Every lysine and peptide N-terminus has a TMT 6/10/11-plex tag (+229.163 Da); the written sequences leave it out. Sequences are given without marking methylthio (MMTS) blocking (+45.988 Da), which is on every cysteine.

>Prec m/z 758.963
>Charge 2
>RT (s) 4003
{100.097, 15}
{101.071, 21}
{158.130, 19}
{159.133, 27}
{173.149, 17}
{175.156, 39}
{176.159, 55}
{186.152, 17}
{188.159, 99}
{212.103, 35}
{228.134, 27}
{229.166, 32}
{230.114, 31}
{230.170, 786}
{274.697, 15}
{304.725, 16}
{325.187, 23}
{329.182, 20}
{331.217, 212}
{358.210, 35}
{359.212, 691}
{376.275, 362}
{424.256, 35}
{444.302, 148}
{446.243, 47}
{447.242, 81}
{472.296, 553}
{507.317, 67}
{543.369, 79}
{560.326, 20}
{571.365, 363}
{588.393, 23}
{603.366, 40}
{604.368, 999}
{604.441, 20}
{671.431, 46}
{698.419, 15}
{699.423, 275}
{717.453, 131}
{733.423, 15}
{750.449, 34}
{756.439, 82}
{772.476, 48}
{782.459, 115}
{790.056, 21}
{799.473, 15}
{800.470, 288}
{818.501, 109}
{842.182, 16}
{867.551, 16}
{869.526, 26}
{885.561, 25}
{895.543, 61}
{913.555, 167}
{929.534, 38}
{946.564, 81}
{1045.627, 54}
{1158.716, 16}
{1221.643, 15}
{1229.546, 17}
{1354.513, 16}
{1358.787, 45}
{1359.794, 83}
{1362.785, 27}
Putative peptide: ELVQTLPMK (high)
PTMs: only the fixed ones; Molecular formula: C63[13C]8H123N13[15N]2O18S; Calculated monoisotopic mass: 1515.9100 Da; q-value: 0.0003; Protein: Methanethiol oxidase (SELENBP1, A0A5F9D1J7); Protein positions: 262-270; Neutral mass: 1515.911 Da; Stretches of unproven order: none
Annotated peaks:
101.071	immonium Q
212.103	int. QT-H2O
228.134	int. VQ
230.114	int. QT
230.170	intact tag
329.182	int. VQT
331.217	a1
359.212	b1
376.275	y1
444.302	a2
472.296	b2
507.317	y2
543.369	a3
571.365	b3
604.368	y3
671.431	a4
699.423	b4
717.453	y4
750.449	precursor-NH3^2
772.476	a5
782.459	b5-H2O
800.470	b5
818.501	y5
885.561	a6
895.543	b6-H2O
913.555	b6
929.534	y6-NH3
946.564	y6
1045.627	y7
1158.716	y8

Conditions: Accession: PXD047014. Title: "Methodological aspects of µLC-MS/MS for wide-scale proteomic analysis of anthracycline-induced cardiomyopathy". organism=Oryctolagus cuniculus. Experimental condition: strain: New Zealand White; material: left ventricular myocardium; tmt channels: daunorubicin-treated and saline control, 3 animals each. Digestion: trypsin. Instrument and fragmentation method: Q Exactive, HCD.